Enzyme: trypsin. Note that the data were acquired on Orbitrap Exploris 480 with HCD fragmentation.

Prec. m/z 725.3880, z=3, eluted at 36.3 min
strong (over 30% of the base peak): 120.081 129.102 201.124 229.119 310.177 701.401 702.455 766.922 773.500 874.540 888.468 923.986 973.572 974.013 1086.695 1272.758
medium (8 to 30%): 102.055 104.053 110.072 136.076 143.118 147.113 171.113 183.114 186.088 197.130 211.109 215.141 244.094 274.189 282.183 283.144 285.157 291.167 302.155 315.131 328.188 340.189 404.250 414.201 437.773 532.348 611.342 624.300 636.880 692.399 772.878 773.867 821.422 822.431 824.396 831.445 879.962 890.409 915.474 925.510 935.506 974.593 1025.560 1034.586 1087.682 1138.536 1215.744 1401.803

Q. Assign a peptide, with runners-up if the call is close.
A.
#1 EVVANEMEGELVTAGLKIGSK (prob. 0.99)

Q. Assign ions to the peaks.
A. y1 147.113, y3 291.167, y4 404.250, y5 532.348, y7 702.455, y8 773.500, y9 874.540, y9(2+) 437.773, y11 1086.695, y12 1215.744, y13 1272.758, y13(2+) 636.880, y14 1401.803, y14(2+) 701.401, y15(2+) 766.922, y16(2+) 831.445, y17(2+) 888.468, y18(2+) 923.986, b2 229.119, b3 328.188, y1-18 129.102, y14-18(2+) 692.399, y16-18(2+) 822.431, y17-17(2+) 879.962, y18-17(2+) 915.474, b2-18 211.109, b3-18 310.177, b6-18 624.300, a1 102.055, a2 201.124, int(VA-28) 143.118, int(VA) 171.113, int(AN) 186.088, int(NE) 244.094, int(VAN) 285.157, int(ANE) 315.131, int(VANE) 414.201, M immonium 104.053

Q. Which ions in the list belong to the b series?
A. b2 and b3.

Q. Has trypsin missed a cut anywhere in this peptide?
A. 1; cleavage was missed after K17.